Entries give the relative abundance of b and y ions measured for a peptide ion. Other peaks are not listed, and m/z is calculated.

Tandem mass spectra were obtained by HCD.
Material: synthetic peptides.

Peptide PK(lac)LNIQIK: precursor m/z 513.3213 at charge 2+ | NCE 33
147.11=78 [y1]
298.18=100 [b2]
411.26=60 [b3]
464.79=3 [y7²⁺]
615.38=30 [y5]
638.39=2 [b5]
728.47=97 [y6]
766.45=2 [b6]
879.53=7 [b7]
928.58=73 [y7]

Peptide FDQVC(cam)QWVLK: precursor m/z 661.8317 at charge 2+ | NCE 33
147.11=69 [y1]
260.20=61 [y2]
263.10=41 [b2]
359.27=18 [y3]
391.16=49 [b3]
545.34=36 [y4]
673.40=13 [y5]
833.43=100 [y6]
932.50=49 [y7]
1060.56=20 [y8]
1175.59=15 [y9]

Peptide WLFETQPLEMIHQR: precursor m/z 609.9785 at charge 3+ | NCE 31
175.12=13 [y1]
220.62=1 [y3²⁺]
277.16=1 [y4²⁺]
300.17=27 [b2]
303.18=10 [y2]
342.68=1 [y5²⁺]
407.21=3 [y6²⁺]
440.24=28 [y3]
447.24=1 [b3]
463.75=2 [y7²⁺]
512.27=33 [y8²⁺]
553.32=12 [y4]
576.30=4 [y9²⁺]
626.83=7 [y10²⁺]
677.33=3 [b5]
684.36=24 [y5]
691.35=2 [y11²⁺]
764.88=17 [y12²⁺]
805.39=2 [b6]
813.40=36 [y6]
821.42=4 [y13²⁺]
827.41=1 [b13²⁺]
902.44=1 [b7]
926.49=8 [y7]
1023.54=100 [y8]
1151.60=7 [y9]
1252.65=5 [y10]
1381.69=3 [y11]

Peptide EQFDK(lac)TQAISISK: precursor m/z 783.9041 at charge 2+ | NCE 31
147.11=33 [y1]
234.14=67 [y2]
258.11=58 [b2]
347.23=11 [y3]
405.18=2 [b3]
434.26=100 [y4]
520.20=3 [b4]
524.31=7 [y9²⁺]
547.34=19 [y5]
618.38=18 [y6]
655.35=4 [y11²⁺]
719.38=7 [y12²⁺]
746.44=15 [y7]
847.49=57 [y8]
949.43=3 [b7]
1020.46=9 [b8]
1047.60=11 [y9]
1162.63=24 [y10]
1309.70=23 [y11]

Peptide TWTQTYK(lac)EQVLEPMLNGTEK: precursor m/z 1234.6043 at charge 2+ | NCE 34
147.11=21 [y1]
288.13=46 [b2]
434.22=31 [y4]
548.27=28 [y5]
661.35=32 [y6]
889.44=100 [y8]
1018.49=15 [y9]
1131.57=30 [y10]

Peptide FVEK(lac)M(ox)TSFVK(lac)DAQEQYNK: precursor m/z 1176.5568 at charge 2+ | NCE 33
147.11=27 [y1]
247.14=60 [b2]
261.16=39 [y2]
376.19=22 [b3]
424.22=44 [y3]
552.28=32 [y4]
576.30=40 [b4]
681.32=45 [y5]
809.38=49 [y6]
880.42=92 [y7]
995.44=79 [y8]
1195.56=100 [y9]
1294.63=70 [y10]
1441.70=32 [y11]
1629.78=47 [y13]

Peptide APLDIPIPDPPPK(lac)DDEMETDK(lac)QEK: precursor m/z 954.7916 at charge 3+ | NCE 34
147.11=16 [y1]
169.10=19 [b2]
282.18=19 [b3]
397.21=100 [b4]
404.21=14 [y3]
510.29=73 [b5]
604.33=45 [y4]
607.34=28 [b6]
719.36=14 [y5]
720.43=46 [b7]
820.40=46 [y6]
868.88=20 [y13²⁺]
917.41=61 [y14²⁺]
932.51=56 [b9]
949.45=50 [y7]
965.93=82 [y15²⁺]
1029.56=13 [b10]
1080.49=28 [y8]
1209.53=15 [y9]
1324.56=23 [y10]
1439.58=28 [y11]
1736.75=29 [y13]

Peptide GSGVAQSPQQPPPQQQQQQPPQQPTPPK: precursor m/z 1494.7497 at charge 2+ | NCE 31
147.11=5 [y1]
244.17=10 [y2]
341.22=72 [y3]
500.25=7 [b6]
539.32=22 [y5]
587.28=33 [b7]
812.39=9 [b9]
940.45=97 [b10]
989.54=100 [y9]
1025.03=45 [y18²⁺]
1245.66=7 [y11]
1487.72=3 [b15]

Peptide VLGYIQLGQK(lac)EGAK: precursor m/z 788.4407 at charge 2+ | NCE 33
147.11=44 [y1]
213.16=56 [b2]
270.18=42 [b3]
275.17=16 [y3]
404.21=17 [y4]
433.24=16 [b4]
604.33=23 [y5]
732.39=10 [y6]
789.41=100 [y7]
902.49=56 [y8]
1030.55=45 [y9]
1143.64=42 [y10]
1363.72=38 [y12]

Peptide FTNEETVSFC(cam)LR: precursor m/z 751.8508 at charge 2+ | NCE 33
175.12=40 [y1]
249.12=15 [b2]
288.20=8 [y2]
363.17=8 [b3]
448.23=14 [y3]
492.21=8 [b4]
595.30=24 [y4]
621.25=2 [b5]
678.32=2 [y11²⁺]
682.33=85 [y5]
781.40=55 [y6]
882.45=100 [y7]
1011.49=72 [y8]
1140.54=37 [y9]
1254.58=49 [y10]
1355.63=8 [y11]

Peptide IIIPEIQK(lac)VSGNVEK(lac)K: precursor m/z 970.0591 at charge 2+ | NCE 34
147.11=31 [y1]
227.18=100 [b2]
347.23=46 [y2]
476.27=15 [y3]
575.34=6 [y4]
746.40=18 [y6]
800.43=3 [y13²⁺]
833.44=59 [y7]
932.50=32 [y8]
1132.62=33 [y9]
1260.68=14 [y10]
1373.76=11 [y11]
1599.86=20 [y13]